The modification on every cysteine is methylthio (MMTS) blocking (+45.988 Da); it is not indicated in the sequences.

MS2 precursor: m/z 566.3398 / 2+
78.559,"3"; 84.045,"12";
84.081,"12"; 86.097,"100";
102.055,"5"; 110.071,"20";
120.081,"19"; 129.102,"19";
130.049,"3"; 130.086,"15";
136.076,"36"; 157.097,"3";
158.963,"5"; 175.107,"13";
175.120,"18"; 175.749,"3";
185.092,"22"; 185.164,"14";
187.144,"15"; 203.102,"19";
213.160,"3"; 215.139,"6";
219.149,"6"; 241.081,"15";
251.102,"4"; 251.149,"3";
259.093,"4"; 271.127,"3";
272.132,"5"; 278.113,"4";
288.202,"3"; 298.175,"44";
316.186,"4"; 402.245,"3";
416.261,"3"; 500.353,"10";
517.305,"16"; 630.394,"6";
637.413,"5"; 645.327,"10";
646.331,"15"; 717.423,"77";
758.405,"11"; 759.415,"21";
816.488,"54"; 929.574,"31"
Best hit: TTLVSLTQLR, 99%
Mods: none; Formula: C49H90N14O16; Precursor error: -0.8 ppm; Share of listed intensity explained: 64%; Protein match: DNA-directed RNA polymerase III subunit RPC3 (RPC82, P32349); Residues: 93-102; Order not shown by the fragments: none
Interpreted peaks: imm. Q-NH3 84.045; imm. L/I 86.097; a2+ 175.107; y1+ 175.120; b2-H2O+ 185.092; internal-LV-CO 185.164; internal-TL-CO 187.144; b2+ 203.102; internal-LV 213.160; internal-TL 215.139; y2+ 288.202; b3-H2O+ 298.175; b3+ 316.186; y3+ 416.261; y4+ 517.305; y5+ 630.394; y6+ 717.423; y7+ 816.488; y8+ 929.574

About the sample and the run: Taxonomy: Saccharomyces cerevisiae. Recorded for this sample: material: whole cell lysate, affinity pulldown eluate; medium: YPD; time: mid-exponential phase. Digestion protease: trypsin. Instrument: Q Exactive.